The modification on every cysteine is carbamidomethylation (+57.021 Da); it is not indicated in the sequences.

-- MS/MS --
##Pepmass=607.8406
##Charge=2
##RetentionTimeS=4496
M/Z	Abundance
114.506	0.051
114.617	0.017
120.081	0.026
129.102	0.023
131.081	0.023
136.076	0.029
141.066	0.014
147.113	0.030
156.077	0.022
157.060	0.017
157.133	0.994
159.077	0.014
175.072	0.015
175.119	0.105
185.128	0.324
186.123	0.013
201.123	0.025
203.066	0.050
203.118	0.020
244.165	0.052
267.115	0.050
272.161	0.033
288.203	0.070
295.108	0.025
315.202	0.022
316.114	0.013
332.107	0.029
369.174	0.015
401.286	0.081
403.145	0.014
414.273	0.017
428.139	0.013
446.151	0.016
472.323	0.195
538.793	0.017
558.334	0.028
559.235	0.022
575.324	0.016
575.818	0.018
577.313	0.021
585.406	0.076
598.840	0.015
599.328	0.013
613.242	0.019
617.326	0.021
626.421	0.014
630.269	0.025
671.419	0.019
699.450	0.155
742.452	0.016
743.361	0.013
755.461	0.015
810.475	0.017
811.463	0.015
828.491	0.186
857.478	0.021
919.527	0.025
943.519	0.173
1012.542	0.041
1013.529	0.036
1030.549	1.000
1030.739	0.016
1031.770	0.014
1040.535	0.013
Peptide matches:
- AISDENLALLR	very strong, 99%
PTMs: none | Formula: C52H91N15O18 | Explained intensity: 84% | Cleavages seen: 9 of 10 | Order not shown by the fragments: A1-I2
What each peak is: 157.133 (a2); 175.072 (int SD-CO); 175.119 (y1); 185.128 (b2); 201.123 (int IS); 203.066 (int SD); 244.165 (a3); 272.161 (b3); 288.203 (y2); 332.107 (int SDE); 369.174 (b4-H2O); 401.286 (y3); 446.151 (int SDEN); 472.323 (y4); 585.406 (y5); 598.840 (precursor-H2O 2+); 599.328 (precursor-NH3 2+); 613.242 (b6-NH3); 630.269 (b6); 699.450 (y6); 743.361 (b7); 810.475 (y7-H2O); 811.463 (y7-NH3); 828.491 (y7); 943.519 (y8); 1012.542 (y9-H2O); 1013.529 (y9-NH3); 1030.549 (y9)
Probably co-isolated: M[+15.9949]FYEIVVAPK/2 at m/z 606.82, with 147.113 (y1); 295.108 (b2); 315.202 (y3); 414.273 (y4); 626.421 (y6); 755.461 (y7)

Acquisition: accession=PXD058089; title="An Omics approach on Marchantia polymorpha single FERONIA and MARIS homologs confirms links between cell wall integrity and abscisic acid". Sample origin: Marchantia polymorpha. Experimental condition: run type: fraction series; material: thallus with rhizoids; pooled conditions: Tak-1, Tak-2, Mpfer-1, Mpmri-1; extract: strong cation exchange fractionation; fraction: SCX fraction 6. Protein digestion was performed with trypsin. Fragmentation was carried out by HCD, with Q Exactive Plus as the instrument.